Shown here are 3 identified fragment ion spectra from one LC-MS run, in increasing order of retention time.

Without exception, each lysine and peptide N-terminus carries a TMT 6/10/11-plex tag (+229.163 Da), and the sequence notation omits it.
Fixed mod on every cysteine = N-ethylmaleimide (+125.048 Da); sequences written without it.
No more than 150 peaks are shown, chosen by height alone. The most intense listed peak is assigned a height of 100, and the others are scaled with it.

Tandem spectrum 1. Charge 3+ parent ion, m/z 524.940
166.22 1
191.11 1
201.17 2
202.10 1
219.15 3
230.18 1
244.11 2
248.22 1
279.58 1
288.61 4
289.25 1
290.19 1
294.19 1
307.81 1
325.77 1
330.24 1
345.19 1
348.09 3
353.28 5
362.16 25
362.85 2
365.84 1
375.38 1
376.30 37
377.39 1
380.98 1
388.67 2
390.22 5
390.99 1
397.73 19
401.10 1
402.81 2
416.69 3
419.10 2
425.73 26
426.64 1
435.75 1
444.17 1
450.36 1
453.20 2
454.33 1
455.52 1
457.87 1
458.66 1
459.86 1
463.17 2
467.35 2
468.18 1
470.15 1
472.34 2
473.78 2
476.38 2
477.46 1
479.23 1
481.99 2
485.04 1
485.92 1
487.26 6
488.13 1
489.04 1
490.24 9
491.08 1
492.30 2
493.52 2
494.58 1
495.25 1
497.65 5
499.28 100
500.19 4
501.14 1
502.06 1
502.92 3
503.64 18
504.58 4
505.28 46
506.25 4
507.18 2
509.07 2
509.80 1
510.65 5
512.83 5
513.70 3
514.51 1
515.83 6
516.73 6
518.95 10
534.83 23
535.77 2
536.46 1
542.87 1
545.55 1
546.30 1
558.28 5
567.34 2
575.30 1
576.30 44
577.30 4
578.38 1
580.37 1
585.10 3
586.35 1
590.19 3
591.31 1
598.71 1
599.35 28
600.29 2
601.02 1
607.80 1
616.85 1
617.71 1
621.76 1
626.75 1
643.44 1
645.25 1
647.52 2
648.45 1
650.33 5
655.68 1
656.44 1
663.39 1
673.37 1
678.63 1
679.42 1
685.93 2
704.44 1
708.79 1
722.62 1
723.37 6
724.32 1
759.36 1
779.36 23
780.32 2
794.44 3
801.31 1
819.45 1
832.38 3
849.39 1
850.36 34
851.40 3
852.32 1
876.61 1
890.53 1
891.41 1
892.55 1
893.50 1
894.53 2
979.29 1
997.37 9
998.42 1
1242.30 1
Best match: EQYEAM[Oxidation]AEK, 0.99
Theoretical neutral mass: 1571.7907 Da; Explained intensity: 72%
Peak labels:
288.61 y3++
353.28 y4-H2O++
362.16 y4++
376.30 y1
377.39 y1 iso1
388.67 y5-H2O++
390.22 b4++
397.73 y5++
416.69 b5-H2O++
425.73 b5++
490.24 b6-H2O++
499.28 b6++
505.28 y2
506.25 y2 iso1
518.95 precursor-H2O+++
534.83 b7++ or y7-H2O++
558.28 y3-H2O
576.30 y3
577.30 y3 iso1
599.35 b8++
650.33 b3
723.37 y4
724.32 y4 iso1
779.36 b4
780.32 b4 iso1
794.44 y5
832.38 b5-H2O
850.36 b5
851.40 b5 iso1
997.37 b6
998.42 b6 iso1

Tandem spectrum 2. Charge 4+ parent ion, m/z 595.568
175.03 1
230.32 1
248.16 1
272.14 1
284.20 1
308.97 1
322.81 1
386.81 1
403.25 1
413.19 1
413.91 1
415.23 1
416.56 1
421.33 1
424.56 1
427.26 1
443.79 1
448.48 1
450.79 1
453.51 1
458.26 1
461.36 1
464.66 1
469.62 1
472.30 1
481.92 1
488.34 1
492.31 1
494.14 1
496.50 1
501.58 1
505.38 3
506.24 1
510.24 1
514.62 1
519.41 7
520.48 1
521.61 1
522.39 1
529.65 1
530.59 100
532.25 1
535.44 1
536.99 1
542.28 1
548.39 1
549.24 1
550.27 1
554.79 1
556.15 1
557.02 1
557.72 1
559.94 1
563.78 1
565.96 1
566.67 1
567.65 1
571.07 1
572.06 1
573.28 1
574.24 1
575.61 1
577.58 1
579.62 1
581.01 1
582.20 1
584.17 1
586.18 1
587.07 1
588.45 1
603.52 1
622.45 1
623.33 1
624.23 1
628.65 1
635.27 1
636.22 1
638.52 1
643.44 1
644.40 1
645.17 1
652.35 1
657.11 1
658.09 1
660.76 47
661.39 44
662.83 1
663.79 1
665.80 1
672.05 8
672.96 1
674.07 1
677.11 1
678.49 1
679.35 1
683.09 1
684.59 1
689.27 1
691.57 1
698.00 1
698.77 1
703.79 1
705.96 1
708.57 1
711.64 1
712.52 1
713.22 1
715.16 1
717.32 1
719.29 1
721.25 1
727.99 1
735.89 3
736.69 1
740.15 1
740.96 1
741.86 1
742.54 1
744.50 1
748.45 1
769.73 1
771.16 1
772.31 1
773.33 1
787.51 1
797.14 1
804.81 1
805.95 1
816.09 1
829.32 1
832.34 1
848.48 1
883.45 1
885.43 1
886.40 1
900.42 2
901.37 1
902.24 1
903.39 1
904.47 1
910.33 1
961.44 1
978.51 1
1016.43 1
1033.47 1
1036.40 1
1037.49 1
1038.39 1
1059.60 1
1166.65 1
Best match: NNWQGAHPADPGNRPHLIR, 0.90
Theoretical neutral mass: 2378.2307 Da; Explained intensity: 66%; From protein: Myelin basic protein (Mbp, P04370); Position in protein: 75-93
Peak labels:
519.41 b7++
530.59 y9++
660.76 b10++
672.05 y12++
735.89 b18+++
900.42 b6
901.37 b6 iso1

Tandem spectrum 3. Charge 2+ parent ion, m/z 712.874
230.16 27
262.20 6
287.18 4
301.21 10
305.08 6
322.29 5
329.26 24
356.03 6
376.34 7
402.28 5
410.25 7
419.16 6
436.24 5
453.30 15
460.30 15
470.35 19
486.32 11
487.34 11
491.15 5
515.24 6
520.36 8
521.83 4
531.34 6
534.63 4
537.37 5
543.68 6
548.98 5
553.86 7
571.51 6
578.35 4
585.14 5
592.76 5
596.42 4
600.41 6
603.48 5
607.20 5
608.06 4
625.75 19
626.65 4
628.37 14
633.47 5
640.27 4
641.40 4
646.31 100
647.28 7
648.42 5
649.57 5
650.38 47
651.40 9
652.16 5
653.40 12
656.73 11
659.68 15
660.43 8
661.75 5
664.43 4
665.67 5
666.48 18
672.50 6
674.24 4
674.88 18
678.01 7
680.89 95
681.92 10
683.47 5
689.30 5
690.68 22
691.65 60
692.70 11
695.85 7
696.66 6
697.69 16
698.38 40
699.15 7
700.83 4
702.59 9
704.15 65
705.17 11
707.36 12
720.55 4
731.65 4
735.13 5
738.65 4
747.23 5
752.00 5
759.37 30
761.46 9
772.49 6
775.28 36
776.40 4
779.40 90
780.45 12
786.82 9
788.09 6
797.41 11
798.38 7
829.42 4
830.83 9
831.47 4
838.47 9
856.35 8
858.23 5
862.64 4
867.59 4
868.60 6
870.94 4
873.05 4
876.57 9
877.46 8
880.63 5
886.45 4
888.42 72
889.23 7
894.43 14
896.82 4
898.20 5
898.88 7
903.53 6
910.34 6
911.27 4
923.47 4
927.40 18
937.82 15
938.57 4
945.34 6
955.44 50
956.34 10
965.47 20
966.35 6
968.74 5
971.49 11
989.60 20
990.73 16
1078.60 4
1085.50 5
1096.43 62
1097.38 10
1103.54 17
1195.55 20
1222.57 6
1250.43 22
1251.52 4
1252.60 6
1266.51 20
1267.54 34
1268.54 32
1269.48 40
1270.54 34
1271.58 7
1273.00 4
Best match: VMADELTNFR, 0.99
Theoretical neutral mass: 1423.7332 Da; Explained intensity: 36%; From protein: Golgin-45 (Blzf1, Q8R2X8); Position in protein: 227-236
Peak labels:
301.21 a1
322.29 y2
329.26 b1
419.16 y3-NH3
436.24 y3
460.30 b2
531.34 b3
537.37 y4
628.37 b4-H2O
646.31 b4
647.28 b4 iso1
650.38 y5
651.40 y5 iso1
704.15 precursor-H2O++
775.28 b5
776.40 b5 iso1
779.40 y6
780.45 y6 iso1
888.42 b6
889.23 b6 iso1
894.43 y7
965.47 y8
966.35 y8 iso1
971.49 b7-H2O
989.60 b7
990.73 b7 iso1
1085.50 b8-H2O
1096.43 y9
1097.38 y9 iso1
1103.54 b8

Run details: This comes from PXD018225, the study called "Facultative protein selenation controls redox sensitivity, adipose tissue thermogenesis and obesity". The sample under study is from Mus musculus. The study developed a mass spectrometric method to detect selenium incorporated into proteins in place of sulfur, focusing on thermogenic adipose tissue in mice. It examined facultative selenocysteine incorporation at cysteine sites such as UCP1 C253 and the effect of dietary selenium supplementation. Protease for the digest: trypsin. The instrument in this experiment was LTQ Orbitrap Velos; ions were fragmented by CID. Fragments were measured at unit resolution, so match them within 0.5 m/z.